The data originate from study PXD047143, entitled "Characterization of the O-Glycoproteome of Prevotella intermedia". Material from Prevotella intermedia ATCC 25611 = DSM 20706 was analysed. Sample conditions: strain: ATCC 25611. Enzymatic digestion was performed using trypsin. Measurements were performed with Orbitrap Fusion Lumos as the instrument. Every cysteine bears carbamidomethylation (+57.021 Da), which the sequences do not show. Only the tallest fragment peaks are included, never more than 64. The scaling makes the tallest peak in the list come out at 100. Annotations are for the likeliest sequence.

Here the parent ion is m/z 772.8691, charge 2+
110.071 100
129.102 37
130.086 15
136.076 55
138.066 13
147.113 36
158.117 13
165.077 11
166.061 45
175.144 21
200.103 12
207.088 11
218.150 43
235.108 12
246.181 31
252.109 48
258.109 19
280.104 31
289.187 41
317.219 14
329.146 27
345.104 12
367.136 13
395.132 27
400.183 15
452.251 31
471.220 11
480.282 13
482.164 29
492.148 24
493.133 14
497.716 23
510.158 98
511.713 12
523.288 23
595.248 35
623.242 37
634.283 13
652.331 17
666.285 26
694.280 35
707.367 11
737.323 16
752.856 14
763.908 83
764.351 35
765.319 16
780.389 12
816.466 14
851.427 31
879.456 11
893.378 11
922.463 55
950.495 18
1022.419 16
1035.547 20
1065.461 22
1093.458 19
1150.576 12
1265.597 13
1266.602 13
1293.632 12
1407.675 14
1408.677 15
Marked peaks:
* 147.113 = y(1) +K
* 218.150 = y(2) +A
* 289.187 = y(3) +A
* 452.251 = y(4) +Y
* 523.288 = y(5) +A
* 652.331 = y(6) +E
* 780.389 = y(7) +Q
* 851.427 = y(8) +A
* 922.463 = y(9) +A
* 1035.547 = y(10) +I
* 1293.632 = y(12) +DE[Methyl]
* 1407.675 = y(13) +N
* 252.109 = b(2) +HN
* 367.136 = b(3) +D
* 129.102 = y(1)-H2O
* 130.086 = y(1)-NH3
* 764.351 = prec-NH3++
* 329.146 = internal AQE
* 400.183 = internal AAQE
* 110.071 = imm(H)
* 136.076 = imm(Y)
* 1408.677 = y(13) isotope
Peptide matches: {"HNDE[Methyl]IAAQEAYAAK": "90%"}
Elemental formula: C66H101N19O24; Calculated monoisotopic mass: 1543.7267 Da; Bonds covered: 13 of 13; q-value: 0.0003; Precursor neutral mass: 1543.724 Da